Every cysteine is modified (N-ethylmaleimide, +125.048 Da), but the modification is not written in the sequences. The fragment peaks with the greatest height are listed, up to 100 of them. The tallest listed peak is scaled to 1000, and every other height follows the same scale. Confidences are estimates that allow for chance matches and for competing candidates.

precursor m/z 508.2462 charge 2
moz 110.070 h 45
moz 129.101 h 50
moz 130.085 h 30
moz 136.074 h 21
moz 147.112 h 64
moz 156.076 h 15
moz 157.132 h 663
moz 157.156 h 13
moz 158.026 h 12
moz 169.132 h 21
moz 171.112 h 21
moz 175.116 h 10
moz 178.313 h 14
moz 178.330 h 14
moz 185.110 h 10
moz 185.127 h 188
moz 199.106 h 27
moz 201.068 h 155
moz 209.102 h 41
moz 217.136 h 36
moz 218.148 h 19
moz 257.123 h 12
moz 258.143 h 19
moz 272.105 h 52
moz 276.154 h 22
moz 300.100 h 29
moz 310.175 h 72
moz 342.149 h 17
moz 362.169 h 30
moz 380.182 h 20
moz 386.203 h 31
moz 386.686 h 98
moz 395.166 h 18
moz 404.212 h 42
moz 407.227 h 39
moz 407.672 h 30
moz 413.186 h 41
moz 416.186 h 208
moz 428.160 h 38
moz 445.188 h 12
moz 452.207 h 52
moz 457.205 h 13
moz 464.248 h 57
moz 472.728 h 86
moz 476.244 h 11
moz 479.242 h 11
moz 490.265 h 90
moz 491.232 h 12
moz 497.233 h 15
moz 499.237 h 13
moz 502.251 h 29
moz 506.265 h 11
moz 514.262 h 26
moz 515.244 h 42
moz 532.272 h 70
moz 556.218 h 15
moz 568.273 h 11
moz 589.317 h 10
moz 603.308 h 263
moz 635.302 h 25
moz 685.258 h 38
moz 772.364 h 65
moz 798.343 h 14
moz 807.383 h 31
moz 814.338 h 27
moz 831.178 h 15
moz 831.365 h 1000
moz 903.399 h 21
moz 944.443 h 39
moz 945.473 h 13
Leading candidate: ALCAQQEK 99%
Modifications: only the fixed ones
Explained intensity: 71%
Bonds covered: 7 of 7
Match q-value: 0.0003
Residues whose order the peaks leave open: none
Fragment assignments:
147.112: y1
276.154: y2
404.212: y3
532.272: y4
603.308: y5
831.365: y6
416.186: y6 2+
944.443: y7
472.728: y7 2+
185.127: b2
413.186: b3
129.101: y1-H2O
130.085: y1-NH3
258.143: y2-H2O
386.203: y3-H2O
514.262: y4-H2O
515.244: y4-NH3
814.338: y6-NH3
407.672: y6-NH3 2+
157.132: a2
499.237: prec-H2O 2+
257.123: int(QQ)
272.105: int(CA-CO)
300.100: int(CA)
342.149: int(LC)
428.160: int(CAQ)
457.205: int(AQQE)
556.218: int(CAQQ)

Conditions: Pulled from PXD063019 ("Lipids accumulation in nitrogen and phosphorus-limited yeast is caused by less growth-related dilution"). The study's record names Yarrowia lipolytica and Rhodotorula toruloides. The digestion used trypsin. Fragmented by HCD.